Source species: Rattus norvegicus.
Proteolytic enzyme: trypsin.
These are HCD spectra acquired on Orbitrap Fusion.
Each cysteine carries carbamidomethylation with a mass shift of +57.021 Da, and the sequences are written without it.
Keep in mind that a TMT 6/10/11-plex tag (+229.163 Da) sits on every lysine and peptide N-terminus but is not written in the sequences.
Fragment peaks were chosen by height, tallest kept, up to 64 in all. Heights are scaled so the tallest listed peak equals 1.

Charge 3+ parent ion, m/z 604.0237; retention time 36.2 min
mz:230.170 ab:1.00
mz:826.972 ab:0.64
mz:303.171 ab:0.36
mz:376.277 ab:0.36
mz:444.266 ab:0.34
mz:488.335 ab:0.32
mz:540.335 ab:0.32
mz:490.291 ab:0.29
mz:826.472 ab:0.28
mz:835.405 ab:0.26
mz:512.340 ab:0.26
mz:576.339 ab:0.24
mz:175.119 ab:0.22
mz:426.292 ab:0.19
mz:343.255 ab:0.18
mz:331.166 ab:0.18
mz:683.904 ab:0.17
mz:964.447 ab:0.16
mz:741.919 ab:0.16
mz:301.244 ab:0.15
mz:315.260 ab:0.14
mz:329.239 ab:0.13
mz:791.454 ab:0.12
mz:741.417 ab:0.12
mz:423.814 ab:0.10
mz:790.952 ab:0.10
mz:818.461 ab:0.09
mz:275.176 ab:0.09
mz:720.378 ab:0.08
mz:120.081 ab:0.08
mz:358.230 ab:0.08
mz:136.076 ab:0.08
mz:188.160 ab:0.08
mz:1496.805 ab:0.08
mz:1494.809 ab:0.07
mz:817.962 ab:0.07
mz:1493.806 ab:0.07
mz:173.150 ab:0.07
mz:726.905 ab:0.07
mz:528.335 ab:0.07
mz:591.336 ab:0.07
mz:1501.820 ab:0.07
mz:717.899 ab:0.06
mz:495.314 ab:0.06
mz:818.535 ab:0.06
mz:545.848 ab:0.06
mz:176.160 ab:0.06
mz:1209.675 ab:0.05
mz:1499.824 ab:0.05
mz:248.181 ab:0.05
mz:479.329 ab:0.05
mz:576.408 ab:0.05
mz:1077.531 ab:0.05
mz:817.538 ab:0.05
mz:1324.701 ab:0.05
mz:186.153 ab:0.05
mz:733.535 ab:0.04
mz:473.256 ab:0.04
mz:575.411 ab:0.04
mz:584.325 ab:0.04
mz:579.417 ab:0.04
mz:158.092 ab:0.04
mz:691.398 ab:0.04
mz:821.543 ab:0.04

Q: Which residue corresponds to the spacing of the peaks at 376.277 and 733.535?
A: For a gap of 357.258, the match is lysine (K) with a TMT 6/10/11-plex tag, with residue mass 357.258.

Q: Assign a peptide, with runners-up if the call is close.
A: VDFEDEIKK (confidence 99%)

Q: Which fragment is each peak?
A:
ion	m/z
whole tag	230.170
y1	376.277
b2	444.266
y4^2	488.335
b5	835.405
y7^2	683.904
b6	964.447
y8^2 13C	741.919
a1	301.244
b1	329.239
y8^2	741.417
y3^2	423.814
b4	720.378
immonium F	120.081
b3	591.336
b8^2	717.899
y5^2	545.848
y4-H2O^2	479.329
b7	1077.531
y2	733.535

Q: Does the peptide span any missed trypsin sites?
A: 1, after K8.

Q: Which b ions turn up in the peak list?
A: b1, b2, b3, b4, b5, b6, b7 and b8.

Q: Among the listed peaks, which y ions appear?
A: y1, y2, y3, y4, y5, y7 and y8.

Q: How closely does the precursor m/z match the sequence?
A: The calculated m/z comes out at 604.0237, for an error of 0.0 ppm.